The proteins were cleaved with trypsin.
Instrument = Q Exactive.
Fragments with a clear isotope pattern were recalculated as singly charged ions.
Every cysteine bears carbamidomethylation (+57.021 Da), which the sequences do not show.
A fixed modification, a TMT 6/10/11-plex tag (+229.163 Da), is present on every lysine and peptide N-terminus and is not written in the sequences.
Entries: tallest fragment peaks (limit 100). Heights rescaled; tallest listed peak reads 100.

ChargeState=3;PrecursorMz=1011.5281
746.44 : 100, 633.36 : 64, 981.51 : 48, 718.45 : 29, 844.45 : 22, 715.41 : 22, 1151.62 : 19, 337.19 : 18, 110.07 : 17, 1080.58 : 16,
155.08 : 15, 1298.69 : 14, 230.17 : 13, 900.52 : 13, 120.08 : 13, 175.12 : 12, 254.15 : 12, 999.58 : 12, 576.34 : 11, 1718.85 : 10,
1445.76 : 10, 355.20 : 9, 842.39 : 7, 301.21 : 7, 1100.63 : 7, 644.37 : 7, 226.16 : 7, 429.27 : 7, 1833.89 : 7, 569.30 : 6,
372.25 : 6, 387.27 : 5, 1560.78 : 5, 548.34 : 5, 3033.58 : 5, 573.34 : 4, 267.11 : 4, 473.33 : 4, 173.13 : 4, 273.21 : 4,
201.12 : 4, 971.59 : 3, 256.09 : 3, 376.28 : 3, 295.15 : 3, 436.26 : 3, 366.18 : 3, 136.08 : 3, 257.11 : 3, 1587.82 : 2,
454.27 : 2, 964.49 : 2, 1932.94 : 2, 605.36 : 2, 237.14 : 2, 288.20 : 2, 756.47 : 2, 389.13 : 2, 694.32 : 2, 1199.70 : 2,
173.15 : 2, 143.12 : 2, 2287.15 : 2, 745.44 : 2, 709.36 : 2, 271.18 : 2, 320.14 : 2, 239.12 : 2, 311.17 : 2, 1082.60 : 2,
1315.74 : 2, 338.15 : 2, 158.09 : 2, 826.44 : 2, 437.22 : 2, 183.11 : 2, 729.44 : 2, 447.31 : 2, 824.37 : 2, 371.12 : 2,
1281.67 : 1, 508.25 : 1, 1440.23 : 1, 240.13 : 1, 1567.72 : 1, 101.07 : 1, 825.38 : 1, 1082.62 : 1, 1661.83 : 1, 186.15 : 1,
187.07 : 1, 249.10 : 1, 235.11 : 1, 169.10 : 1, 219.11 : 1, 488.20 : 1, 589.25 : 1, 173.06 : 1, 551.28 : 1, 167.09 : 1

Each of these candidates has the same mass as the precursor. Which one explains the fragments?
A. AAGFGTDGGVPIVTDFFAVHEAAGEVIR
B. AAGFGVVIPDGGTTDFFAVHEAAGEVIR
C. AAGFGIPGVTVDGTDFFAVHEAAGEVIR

Pick C, AAGFGIPGVTVDGTDFFAVHEAAGEVIR.

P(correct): 99%
Peak assignments:
ion	m/z
y1	175.12
y2	288.20
y3	387.27
y5	573.34
y6	644.37
y7	715.41
y8	844.45
y9	981.51
y10	1080.58
y11	1151.62
y12	1298.69
y13	1445.76
y14	1560.78
y15	1661.83
y16	1718.85
y17	1833.89
y18	1932.94
y22	2287.15
b1	301.21
b2	372.25
b3	429.27
b4	576.34
b5	633.36
b6	746.44
b8	900.52
b9	999.58
b10	1100.63
b11	1199.70
b15	1587.82
y1-NH3	158.09
y2-NH3	271.18
y8-H2O	826.44
y9-NH3	964.49
y12-NH3	1281.67
b10-H2O	1082.62
a1	273.21
a4	548.34
a5	605.36
a6	718.45
a9	971.59
PG internal	155.08
DG internal	173.06
VT-CO internal	173.13
VT-H2O internal	183.11
GE internal	187.07
VT internal	201.12
FA internal	219.11
VH internal	237.14
HE-CO internal	239.12
HE-H2O internal	249.10
PGV internal	254.15
HE internal	267.11
FF internal	295.15
HEA-H2O internal	320.14
HEA internal	338.15
PGVT internal	355.20
FFA internal	366.18
DGTD internal	389.13
AVHE internal	437.22
PGVTV internal	454.27
PGVTVD internal	569.30
immonium H	110.07
immonium F	120.08
cleaved tag	230.17